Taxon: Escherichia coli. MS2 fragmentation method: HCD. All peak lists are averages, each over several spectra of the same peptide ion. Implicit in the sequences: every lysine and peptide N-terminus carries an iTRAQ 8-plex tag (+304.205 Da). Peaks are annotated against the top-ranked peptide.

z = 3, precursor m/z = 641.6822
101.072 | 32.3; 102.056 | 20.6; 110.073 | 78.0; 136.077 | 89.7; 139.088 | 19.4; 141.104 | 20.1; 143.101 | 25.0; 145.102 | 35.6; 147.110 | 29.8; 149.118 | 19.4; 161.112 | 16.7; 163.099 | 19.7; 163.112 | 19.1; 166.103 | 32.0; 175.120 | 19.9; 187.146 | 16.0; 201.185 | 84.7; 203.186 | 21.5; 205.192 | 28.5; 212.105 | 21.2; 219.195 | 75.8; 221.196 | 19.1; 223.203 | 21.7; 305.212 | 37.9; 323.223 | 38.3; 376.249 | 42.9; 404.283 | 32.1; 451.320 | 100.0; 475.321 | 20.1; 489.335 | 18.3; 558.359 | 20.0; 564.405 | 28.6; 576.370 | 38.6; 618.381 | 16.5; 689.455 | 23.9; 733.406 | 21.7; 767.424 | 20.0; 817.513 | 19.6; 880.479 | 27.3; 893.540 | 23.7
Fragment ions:
ion	m/z
y1	451.32
immonium Y	136.08
b1	376.25
whole tag	305.21
b5	880.48
b4	733.41
immonium E	102.06
y4	767.42
b2	489.34
b3	618.38
Suggested sequence: AIEN[+0.9840]FYISNN[+0.9840]K
Conf.: moderate
Also possible: AIEN[+0.9840]FYISN[+0.9840]NK [very low]
The site of the modification is ambiguous.
Organism: Escherichia coli